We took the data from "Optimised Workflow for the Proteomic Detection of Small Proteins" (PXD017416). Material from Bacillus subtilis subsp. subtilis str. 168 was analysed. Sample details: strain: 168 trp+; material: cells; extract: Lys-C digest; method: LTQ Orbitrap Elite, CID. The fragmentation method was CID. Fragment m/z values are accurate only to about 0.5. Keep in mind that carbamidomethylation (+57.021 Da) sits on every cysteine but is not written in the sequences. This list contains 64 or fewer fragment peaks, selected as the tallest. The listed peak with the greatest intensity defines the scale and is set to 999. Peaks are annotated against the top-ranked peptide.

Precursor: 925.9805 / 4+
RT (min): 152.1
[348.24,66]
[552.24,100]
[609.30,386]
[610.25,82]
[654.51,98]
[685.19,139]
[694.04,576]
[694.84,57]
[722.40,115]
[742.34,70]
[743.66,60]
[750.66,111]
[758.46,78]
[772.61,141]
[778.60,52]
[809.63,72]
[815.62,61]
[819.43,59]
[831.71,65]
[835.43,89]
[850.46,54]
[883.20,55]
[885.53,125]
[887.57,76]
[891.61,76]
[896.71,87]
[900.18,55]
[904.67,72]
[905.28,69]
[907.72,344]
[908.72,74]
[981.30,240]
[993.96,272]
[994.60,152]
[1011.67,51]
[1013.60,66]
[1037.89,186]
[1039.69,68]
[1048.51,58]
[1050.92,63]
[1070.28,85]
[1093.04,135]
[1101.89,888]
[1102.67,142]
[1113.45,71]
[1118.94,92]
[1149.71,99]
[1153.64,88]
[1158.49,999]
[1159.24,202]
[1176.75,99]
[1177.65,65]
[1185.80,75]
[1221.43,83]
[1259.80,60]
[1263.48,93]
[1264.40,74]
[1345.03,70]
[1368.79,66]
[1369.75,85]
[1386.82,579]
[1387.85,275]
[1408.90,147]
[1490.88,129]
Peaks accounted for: [(348.24, "y3"), (552.24, "y5"), (609.30, "y6"), (722.40, "y7"), (885.53, "y8"), (1013.60, "y9"), (1176.75, "y10"), (1386.82, "y12"), (694.04, "y12^2+"), (750.66, "y13^2+"), (809.63, "b9"), (896.71, "b10"), (743.66, "b15^2+"), (907.72, "b19^2+"), (981.30, "b20^2+"), (1101.89, "b22^2+"), (1158.49, "b23^2+"), (1263.48, "b25^2+"), (1345.03, "b26^2+"), (1408.90, "b27^2+"), (1368.79, "y12-18"), (1369.75, "y12-17"), (1037.89, "y18^2+ or b21^2+"), (610.25, "y6 13C"), (1177.65, "y10 13C"), (1387.85, "y12 13C")]
Candidate peptides: {"LGANAILGVSMACARAAADFLQIPLYQYLGGFNSK": 0.99}
Modified residues: only the fixed ones
Molecular formula: C167H262N44O47S2
Calculated monoisotopic mass: 3699.8905 Da
Mass error: +0.6 ppm
Intensity explained: 63%
Bond coverage: 14 of 34
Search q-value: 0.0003
From protein: Enolase (eno, P37869)
Residues: 106-140
Taxon: Bacillus subtilis